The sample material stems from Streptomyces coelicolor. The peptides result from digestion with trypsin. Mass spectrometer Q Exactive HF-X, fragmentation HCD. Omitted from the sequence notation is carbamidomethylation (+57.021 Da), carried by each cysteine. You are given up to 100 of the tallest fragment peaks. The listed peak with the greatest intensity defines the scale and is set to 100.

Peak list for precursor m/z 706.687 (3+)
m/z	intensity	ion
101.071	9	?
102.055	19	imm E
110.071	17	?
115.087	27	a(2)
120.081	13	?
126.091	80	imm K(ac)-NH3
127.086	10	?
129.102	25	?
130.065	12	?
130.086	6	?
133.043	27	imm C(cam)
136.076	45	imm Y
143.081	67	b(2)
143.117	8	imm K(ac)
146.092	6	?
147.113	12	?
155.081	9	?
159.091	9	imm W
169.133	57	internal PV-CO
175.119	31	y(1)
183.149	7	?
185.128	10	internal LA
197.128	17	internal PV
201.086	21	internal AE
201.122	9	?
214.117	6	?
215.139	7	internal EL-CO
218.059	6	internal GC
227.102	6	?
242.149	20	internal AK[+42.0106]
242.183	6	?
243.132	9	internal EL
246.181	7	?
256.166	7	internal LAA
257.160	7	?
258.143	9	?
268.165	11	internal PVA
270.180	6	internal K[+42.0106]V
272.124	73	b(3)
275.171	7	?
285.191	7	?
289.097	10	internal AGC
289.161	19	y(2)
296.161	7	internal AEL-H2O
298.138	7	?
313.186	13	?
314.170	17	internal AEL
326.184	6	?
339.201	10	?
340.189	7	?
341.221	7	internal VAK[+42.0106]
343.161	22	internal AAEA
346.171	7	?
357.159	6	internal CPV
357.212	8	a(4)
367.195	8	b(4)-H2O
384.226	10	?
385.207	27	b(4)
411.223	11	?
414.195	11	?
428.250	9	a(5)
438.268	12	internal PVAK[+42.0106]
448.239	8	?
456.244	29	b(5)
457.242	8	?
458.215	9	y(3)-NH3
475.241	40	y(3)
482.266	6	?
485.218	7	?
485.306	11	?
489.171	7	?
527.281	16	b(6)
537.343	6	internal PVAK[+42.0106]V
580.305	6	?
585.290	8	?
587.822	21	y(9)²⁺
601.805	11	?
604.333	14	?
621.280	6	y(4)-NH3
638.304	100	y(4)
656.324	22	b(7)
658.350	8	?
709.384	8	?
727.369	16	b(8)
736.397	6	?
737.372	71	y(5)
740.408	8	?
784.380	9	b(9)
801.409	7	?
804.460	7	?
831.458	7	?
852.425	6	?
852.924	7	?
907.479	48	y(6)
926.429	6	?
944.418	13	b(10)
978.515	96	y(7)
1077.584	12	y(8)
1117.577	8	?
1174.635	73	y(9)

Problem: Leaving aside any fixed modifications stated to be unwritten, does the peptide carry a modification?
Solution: Modified: yes (acetylation on K14).

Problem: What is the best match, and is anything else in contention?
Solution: AAELAAEAGCPVAK[+42.0106]VYWNR - 0.99